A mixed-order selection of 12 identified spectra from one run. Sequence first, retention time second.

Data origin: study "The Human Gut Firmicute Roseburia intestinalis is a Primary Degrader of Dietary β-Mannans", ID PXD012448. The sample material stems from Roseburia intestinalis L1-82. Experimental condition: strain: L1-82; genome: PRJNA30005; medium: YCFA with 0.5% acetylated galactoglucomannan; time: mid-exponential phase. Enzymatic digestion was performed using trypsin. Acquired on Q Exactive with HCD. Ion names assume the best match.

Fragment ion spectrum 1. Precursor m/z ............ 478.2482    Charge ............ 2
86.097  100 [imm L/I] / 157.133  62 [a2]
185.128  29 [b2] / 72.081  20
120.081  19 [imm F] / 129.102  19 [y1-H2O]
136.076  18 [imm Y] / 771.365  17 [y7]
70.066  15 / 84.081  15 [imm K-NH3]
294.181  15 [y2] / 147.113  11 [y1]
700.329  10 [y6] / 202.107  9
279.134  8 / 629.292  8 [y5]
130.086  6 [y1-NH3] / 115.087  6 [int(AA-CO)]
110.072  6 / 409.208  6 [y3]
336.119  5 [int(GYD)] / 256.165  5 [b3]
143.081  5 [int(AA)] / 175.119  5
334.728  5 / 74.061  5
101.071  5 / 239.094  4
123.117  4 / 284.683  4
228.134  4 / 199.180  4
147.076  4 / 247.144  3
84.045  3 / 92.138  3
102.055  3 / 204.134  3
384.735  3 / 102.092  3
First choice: ALAAGYDFK
Confidence: high
Runners-up: none close
RT (min): 22.4

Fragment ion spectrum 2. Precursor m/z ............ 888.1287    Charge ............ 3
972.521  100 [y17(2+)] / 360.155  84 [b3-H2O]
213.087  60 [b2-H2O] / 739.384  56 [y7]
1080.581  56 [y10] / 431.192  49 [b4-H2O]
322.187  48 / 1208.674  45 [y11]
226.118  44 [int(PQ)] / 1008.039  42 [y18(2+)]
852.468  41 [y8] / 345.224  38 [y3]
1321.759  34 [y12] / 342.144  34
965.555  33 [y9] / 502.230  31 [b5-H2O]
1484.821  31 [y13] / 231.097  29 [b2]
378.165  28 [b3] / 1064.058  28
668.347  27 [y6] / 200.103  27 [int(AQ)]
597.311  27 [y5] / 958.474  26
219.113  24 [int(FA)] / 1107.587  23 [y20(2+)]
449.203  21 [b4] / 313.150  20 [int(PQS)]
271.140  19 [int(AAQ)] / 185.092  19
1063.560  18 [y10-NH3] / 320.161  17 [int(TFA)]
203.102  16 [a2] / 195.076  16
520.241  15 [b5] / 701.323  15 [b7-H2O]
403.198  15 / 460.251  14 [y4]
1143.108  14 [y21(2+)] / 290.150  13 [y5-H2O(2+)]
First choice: ETFAAQAPQSFYLKDIIAAHDAVR
Confidence: high
Runners-up: none close
RT (min): 40.6

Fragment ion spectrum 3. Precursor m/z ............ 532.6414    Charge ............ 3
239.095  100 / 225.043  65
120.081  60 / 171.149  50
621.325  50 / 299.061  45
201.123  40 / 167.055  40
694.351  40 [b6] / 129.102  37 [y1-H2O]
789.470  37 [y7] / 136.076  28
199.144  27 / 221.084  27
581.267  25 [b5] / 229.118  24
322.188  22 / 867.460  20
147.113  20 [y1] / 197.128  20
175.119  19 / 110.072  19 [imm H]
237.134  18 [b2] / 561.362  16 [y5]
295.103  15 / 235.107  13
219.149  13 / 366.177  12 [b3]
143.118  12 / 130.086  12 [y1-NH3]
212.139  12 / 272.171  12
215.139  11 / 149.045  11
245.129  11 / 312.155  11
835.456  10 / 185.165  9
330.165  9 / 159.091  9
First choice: VHETNLIDLTLTVK
Confidence: high
Runners-up: none close
RT (min): 37.3

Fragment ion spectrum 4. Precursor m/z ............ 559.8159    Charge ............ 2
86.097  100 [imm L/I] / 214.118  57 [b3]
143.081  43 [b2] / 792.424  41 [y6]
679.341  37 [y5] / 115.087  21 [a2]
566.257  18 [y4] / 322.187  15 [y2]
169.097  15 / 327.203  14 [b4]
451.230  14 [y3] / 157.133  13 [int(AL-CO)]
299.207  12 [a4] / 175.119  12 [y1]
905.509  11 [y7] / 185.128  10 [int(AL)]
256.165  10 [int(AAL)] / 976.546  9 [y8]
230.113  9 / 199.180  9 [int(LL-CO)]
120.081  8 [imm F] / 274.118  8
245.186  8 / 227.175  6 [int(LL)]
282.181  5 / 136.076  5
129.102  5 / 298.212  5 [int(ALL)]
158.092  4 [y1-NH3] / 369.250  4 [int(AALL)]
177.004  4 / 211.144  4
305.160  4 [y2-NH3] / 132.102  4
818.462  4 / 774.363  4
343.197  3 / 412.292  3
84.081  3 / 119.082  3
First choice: AAALLIDEFR
Confidence: high
Runners-up: none close
RT (min): 40.2

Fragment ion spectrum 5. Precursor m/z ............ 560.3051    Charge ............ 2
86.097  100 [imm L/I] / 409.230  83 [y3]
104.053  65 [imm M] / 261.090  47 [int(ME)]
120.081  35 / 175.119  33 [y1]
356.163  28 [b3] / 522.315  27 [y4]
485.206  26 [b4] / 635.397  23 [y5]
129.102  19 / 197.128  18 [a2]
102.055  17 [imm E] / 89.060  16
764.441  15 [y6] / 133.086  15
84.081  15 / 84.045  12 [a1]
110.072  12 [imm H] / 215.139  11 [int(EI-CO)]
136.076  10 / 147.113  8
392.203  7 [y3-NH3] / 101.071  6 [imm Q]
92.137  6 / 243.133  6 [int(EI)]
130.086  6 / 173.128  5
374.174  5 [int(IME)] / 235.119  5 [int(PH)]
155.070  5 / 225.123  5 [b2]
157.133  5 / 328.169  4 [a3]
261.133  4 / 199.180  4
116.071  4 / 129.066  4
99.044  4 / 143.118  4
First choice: [-17.0265]-QIMEIIPHR
Confidence: high
Runners-up: none close
RT (min): 41.6

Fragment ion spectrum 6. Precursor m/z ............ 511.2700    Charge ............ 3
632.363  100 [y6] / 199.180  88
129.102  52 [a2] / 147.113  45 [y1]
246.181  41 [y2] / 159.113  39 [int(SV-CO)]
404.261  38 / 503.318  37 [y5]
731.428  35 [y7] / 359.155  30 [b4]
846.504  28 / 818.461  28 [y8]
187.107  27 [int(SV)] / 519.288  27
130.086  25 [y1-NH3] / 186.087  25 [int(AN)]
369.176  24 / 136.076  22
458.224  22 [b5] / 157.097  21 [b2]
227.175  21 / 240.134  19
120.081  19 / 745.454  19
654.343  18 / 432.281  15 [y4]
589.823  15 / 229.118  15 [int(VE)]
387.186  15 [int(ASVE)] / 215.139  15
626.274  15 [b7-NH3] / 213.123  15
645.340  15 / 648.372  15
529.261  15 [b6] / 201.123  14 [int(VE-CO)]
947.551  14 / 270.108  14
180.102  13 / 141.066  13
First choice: VGSDVANASVEASVVK
Confidence: high
Runners-up: none close
Probably co-isolated: LLEGSSTTLLDTRK, charge 3, m/z 511.96; its peaks: b2 227.18, y3 404.26, y4 519.29, y6 745.45, y7 846.50, y8 947.55
RT (min): 22.3

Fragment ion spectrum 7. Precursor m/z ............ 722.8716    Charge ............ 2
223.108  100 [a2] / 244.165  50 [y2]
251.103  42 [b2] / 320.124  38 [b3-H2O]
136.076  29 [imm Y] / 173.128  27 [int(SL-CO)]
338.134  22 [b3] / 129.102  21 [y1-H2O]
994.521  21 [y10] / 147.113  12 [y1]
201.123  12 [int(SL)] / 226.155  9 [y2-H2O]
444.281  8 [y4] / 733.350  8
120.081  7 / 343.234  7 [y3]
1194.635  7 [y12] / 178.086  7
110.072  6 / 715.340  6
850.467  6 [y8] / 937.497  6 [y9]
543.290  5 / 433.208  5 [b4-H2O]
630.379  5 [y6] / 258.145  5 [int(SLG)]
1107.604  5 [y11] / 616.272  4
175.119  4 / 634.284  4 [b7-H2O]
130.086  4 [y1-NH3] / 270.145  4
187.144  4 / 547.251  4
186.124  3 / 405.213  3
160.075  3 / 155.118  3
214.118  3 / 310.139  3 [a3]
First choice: SYSLGSGYSVTVPK
Confidence: high
Runners-up: none close
RT (min): 29.6

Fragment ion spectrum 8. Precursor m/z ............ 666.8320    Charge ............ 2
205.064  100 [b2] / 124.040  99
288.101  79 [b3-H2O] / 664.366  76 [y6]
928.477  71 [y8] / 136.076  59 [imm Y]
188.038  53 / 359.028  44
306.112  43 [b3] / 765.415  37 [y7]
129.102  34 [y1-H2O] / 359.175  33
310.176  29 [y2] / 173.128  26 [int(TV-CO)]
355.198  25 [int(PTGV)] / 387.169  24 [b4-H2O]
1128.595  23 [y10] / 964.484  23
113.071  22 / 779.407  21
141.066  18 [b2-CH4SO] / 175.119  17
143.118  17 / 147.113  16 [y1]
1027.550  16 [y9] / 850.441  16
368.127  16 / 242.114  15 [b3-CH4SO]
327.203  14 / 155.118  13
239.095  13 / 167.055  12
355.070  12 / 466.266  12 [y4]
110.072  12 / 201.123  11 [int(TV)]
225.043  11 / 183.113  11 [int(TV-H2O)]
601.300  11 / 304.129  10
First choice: GM[+15.9949]TVYTPTGVYK
Confidence: high
Runners-up: none close
RT (min): 20.6

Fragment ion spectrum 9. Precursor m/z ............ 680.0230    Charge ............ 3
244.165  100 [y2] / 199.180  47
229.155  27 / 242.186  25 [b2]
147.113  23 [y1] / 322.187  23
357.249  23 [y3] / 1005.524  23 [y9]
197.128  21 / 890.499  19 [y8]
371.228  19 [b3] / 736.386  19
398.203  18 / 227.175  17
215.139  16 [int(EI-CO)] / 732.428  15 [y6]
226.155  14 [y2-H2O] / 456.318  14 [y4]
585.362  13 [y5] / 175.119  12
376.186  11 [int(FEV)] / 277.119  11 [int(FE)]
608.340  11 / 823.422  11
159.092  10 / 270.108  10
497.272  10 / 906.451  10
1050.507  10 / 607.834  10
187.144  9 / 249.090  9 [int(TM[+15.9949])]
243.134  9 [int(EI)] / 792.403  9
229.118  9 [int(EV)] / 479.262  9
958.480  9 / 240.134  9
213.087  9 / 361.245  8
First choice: LKEIETM[+15.9949]ATDGTFEVLPK
Confidence: high
Runners-up: none close
RT (min): 31.8

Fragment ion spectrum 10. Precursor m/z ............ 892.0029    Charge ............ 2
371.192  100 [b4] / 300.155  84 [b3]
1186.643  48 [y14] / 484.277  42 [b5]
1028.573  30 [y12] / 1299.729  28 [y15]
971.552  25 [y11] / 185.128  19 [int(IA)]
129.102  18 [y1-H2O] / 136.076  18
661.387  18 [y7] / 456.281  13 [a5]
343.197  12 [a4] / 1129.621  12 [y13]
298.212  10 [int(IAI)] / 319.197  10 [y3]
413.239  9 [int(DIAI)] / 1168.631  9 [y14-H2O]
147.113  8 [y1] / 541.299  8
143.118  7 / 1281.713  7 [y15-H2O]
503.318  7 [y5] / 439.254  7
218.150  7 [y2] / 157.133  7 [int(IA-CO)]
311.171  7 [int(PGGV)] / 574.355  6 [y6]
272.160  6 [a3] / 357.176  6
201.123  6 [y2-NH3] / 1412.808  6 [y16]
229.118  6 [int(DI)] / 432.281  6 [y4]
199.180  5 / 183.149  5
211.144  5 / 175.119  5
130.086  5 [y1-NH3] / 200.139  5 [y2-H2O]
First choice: ADIAIIGTGPGGVSAALTAK
Confidence: high
Runners-up: none close
RT (min): 43.2

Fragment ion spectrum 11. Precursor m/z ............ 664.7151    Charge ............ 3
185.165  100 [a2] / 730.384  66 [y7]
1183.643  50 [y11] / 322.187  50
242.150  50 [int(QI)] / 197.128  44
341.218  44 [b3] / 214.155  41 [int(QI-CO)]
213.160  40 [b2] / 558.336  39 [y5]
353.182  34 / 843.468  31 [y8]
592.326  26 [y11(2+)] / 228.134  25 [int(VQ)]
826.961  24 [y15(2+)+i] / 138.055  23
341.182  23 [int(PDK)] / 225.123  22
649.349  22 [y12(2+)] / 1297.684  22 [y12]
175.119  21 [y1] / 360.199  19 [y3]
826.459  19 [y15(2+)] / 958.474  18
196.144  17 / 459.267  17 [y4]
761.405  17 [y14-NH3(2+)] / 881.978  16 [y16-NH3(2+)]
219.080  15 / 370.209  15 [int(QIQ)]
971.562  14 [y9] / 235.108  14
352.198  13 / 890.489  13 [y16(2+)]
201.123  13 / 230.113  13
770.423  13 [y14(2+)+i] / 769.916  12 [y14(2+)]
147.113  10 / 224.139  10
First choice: IVQIQINPDKIGDVVGQR
Confidence: high
Runners-up: none close
RT (min): 37.1

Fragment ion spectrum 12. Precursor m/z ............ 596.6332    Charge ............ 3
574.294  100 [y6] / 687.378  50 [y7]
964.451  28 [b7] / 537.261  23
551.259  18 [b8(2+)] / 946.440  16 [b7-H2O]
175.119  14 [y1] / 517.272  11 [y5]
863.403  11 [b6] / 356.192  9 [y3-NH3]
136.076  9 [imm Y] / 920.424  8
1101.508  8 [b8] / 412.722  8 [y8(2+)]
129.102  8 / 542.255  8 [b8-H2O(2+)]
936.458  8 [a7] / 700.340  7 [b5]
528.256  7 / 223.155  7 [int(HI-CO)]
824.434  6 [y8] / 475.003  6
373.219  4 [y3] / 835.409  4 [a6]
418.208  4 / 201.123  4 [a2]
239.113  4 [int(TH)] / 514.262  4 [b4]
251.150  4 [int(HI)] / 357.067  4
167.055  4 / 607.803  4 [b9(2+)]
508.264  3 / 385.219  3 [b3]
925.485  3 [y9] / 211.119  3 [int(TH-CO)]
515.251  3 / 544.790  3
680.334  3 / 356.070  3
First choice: VEREWYTHIGGSPTR
Confidence: high
Runners-up: none close
RT (min): 17.8